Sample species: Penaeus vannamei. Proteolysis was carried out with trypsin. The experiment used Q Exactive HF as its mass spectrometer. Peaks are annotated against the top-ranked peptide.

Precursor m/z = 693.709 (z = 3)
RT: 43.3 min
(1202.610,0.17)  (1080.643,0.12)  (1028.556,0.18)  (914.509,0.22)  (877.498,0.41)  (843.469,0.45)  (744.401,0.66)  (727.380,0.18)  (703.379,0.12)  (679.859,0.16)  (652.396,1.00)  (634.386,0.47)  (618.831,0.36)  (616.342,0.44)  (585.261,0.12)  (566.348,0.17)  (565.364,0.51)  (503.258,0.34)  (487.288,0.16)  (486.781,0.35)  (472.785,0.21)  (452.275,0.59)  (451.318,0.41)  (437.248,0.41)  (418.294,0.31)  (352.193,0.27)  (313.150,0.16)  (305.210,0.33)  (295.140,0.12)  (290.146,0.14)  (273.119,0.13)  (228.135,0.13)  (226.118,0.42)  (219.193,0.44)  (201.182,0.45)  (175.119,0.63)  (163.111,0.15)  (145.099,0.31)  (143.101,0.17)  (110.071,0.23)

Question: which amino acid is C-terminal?
R, arginine.

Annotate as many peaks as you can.
175.12 -> y1, 226.12 -> int. PQ, 228.14 -> int. VQ, 273.12 -> y2-NH3, 290.15 -> y2, 295.14 -> int. SPQ-H2O, 313.15 -> int. SPQ, 452.28 -> b1, 503.26 -> y4, 565.36 -> b2, 585.26 -> int. PQSSNA, 616.34 -> y5, 634.39 -> b3-H2O, 652.40 -> b3, 727.38 -> y6-NH3, 744.40 -> y6, 843.47 -> y7, 877.50 -> b5, 914.51 -> y8, 1028.56 -> y9, 1202.61 -> y11

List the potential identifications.
(itraq8)-FLSPQSSNAVQLNVDR [very strong]

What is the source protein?
Basement membrane-specific heparan sulfate proteoglycan core protein (C7M84_024880, A0A3R7MHL2), residues 378 to 393.